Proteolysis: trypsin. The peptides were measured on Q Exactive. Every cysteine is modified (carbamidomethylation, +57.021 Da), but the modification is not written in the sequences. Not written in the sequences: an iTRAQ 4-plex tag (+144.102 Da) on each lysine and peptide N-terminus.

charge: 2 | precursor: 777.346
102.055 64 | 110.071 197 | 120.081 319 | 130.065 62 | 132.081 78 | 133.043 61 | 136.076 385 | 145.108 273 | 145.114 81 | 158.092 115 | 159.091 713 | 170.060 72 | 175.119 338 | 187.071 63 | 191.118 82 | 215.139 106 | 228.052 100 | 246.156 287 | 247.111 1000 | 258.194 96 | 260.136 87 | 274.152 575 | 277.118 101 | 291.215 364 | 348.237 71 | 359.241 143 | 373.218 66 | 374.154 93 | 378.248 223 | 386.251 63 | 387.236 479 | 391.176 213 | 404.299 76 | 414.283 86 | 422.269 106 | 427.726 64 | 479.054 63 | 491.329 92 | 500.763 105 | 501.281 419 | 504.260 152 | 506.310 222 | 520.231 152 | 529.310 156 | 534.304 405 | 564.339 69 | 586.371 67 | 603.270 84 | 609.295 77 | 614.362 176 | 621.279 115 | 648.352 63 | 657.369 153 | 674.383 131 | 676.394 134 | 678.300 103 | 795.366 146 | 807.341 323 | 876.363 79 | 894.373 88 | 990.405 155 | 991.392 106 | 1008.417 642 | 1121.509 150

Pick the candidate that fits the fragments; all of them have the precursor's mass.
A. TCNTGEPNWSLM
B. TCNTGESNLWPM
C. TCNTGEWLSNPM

B, i.e. TCNTGESNLWPM. Totals of matched b and y ions: 5 for A, 9 for B and 6 for C.

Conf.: 0.99
Marked peaks: 102.055 [imm(E)]; 133.043 [imm(C(cam))]; 145.108 [whole tag]; 159.091 [imm(W)]; 246.156 [b1]; 247.111 [y2]; 520.231 [b3]; 603.270 [b4-H2O]; 621.279 [b4]; 678.300 [b5]; 807.341 [b6]; 876.363 [b7-H2O]; 894.373 [b7]; 990.405 [b8-H2O]; 991.392 [b8-NH3]; 1008.417 [b8]; 1121.509 [b9]